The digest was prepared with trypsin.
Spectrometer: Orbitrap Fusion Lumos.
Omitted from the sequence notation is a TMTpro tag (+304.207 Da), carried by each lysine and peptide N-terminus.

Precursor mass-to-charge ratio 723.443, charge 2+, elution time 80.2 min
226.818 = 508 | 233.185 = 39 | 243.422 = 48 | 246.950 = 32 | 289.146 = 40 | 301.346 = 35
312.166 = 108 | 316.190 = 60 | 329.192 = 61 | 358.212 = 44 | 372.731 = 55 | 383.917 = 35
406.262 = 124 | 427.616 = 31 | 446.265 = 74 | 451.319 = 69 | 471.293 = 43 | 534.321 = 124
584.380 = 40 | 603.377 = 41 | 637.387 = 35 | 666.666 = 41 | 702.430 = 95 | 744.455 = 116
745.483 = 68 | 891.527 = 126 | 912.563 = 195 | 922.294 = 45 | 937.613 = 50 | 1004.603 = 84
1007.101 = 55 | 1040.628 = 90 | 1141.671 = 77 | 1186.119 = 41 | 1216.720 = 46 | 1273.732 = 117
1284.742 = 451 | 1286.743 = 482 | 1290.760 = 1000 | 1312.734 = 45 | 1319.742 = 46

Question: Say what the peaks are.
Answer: 912.563 is y8, 891.527 is b5, 406.262 is b1, 534.321 is b2, 744.455 is b4, 312.166 is y3-NH3, 702.430 is y6, 1040.628 is y9, 1004.603 is b6, 329.192 is y3, 358.212 is int. PLF, 603.377 is a3, 584.380 is int. PLFLI

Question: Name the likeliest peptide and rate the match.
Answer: TQPLFLIGPR
Match confidence: 0.99

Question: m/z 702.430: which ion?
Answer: m/z 702.430 is y6: the last 6 residues (FLIGPR), charge 1+.